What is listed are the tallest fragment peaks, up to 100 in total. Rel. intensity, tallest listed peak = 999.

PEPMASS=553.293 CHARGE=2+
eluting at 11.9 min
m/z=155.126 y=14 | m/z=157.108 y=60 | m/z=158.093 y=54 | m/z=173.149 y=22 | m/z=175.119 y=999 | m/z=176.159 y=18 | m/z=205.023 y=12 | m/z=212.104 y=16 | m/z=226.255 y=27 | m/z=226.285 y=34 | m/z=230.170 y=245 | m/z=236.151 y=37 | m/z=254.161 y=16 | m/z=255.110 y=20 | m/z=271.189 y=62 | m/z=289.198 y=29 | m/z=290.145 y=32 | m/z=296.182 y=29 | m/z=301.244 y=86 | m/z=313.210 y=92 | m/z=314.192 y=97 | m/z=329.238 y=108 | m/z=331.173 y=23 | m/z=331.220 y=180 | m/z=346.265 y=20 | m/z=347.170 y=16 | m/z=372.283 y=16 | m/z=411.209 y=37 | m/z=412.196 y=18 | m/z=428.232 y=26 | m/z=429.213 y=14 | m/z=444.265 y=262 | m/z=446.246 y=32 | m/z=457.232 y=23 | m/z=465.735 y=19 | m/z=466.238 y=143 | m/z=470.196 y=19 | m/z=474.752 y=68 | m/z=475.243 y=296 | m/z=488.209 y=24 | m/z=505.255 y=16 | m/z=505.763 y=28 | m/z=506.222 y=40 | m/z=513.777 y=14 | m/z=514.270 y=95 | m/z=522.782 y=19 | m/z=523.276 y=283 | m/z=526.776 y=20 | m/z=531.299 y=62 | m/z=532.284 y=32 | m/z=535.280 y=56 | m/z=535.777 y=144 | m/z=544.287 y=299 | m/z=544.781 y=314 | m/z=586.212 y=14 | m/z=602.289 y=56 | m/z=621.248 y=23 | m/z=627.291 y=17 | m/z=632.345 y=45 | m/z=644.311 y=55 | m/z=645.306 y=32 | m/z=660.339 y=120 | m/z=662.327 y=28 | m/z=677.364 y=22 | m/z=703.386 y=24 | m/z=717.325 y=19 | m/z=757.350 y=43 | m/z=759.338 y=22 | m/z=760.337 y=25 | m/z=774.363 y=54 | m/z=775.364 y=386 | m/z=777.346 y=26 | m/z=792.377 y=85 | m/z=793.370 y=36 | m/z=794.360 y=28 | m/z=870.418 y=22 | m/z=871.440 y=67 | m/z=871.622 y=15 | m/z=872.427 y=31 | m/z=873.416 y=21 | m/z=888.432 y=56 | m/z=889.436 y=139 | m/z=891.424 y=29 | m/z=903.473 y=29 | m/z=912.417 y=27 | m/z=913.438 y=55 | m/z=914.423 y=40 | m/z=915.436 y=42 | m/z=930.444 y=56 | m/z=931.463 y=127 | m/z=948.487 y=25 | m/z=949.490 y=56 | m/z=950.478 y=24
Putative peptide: [+229.1629]-VDSEDRR
Conf.: high
PTMs: a TMT 6/10/11-plex tag on the N-terminus
Molecular formula: C41[13C]4H77N14[15N]O17
Matched intensity: 59%
Bonds covered: 6 of 6
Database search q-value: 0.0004
Source protein: Ubiquitin carboxyl-terminal hydrolase 39 (USP39, Q53GS9)
Location: 95-101
Precursor neutral mass: 1104.571 Da
Interpreted peaks: {"157.108": "y1-H2O", "158.093": "y1-NH3", "175.119": "y1", "230.170": "cleaved tag", "301.244": "a1", "313.210": "y2-H2O", "314.192": "y2-NH3", "329.238": "b1", "331.220": "y2", "428.232": "y3-H2O", "444.265": "b2", "446.246": "y3", "457.232": "b6-H2O(2+)", "466.238": "b6(2+)", "488.209": "int. SEDR", "531.299": "b3", "544.287": "precursor-H2O(2+)", "544.781": "precursor-NH3(2+)", "632.345": "a4", "644.311": "y5-H2O", "660.339": "b4", "662.327": "y5", "757.350": "b5-H2O", "759.338": "y6-H2O", "775.364": "b5", "777.346": "y6", "903.473": "a6", "931.463": "b6"}

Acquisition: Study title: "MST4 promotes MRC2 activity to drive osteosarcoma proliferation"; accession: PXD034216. The sample was taken from Homo sapiens. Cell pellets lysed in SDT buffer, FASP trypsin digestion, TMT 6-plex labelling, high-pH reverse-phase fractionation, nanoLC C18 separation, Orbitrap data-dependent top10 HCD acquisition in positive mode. Conditions of this sample: strain: SaOS-2; material: osteosarcoma cells; tmt mix: MST4 overexpression and empty vector control, three replicates each. Proteins were subjected to digestion with trypsin. Instrument and fragmentation method: Orbitrap Fusion, HCD.